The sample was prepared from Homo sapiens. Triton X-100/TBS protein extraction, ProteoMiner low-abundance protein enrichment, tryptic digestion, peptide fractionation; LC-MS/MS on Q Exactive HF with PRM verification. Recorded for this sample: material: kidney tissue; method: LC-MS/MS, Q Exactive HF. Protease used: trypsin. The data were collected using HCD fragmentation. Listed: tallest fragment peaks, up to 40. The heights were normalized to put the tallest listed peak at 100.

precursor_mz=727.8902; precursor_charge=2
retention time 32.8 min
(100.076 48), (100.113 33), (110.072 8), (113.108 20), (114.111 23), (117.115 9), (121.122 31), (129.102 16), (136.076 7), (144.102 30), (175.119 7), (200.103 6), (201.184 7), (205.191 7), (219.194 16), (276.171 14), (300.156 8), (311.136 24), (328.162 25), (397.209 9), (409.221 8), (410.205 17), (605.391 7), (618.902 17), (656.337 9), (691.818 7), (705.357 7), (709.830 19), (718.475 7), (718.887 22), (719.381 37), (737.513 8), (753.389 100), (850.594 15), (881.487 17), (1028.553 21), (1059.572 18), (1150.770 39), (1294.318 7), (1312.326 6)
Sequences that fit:
1. QAQVFKPPPEGTR (prob. 0.99)
Chemical formula: C65H103N19O19
Precursor mass error: -1.3 ppm
Intensity explained: 42%
Source protein: Probable ATP-dependent RNA helicase DHX37 (DHX37, Q8IY37)
Organism: Homo sapiens
Precursor neutral mass: 1453.766 Da
Residues the ladder does not order: Q1-A2, P8-G11
Fragment ions: 175.119 [y1+], 200.103 [b2+], 276.171 [y2+], 311.136 [b3-NH3+], 328.162 [b3+], 409.221 [b4-H2O+], 410.205 [b4-NH3+], 656.337 [y6+], 718.887 [precursor-H2O++], 719.381 [precursor-NH3++], 753.389 [y7+], 881.487 [y8+], 1028.553 [y9+]